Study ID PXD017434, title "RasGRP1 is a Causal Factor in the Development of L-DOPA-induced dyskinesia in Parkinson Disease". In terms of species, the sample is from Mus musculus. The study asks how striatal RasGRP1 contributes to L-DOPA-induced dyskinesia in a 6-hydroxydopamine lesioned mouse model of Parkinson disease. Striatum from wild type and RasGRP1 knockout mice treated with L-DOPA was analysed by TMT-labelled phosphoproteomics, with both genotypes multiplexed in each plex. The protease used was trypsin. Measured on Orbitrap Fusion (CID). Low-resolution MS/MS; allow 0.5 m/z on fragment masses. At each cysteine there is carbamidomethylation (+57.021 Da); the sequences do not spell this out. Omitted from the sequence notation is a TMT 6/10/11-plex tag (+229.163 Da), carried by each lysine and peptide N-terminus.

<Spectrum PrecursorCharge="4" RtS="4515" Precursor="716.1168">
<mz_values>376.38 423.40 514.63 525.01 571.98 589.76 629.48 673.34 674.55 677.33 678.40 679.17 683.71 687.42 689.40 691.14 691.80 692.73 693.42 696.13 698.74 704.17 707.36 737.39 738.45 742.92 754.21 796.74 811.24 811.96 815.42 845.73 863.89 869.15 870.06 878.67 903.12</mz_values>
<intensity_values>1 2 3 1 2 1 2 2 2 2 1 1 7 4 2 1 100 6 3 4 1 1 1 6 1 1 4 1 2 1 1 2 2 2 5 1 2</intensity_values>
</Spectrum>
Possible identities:
1. EKEIS(+79.97)DDEAEEEKGEK - 99%
PTMs: phosphorylation on S5 | Chemical formula: C107[13C]16H202N23[15N]4O47P | Monoisotopic mass: 2860.4402 Da | Error: -0.7 ppm | Explained intensity: 58% | Bond coverage: 2 of 15 | Protein match: Heat shock protein HSP 90-beta (Hsp90ab1, P11499) | Position in protein: 222-237
Ions assigned:
b5-H3PO4++	514.63
y8++	689.40
parent-H3PO4++++	691.80
y11++	869.15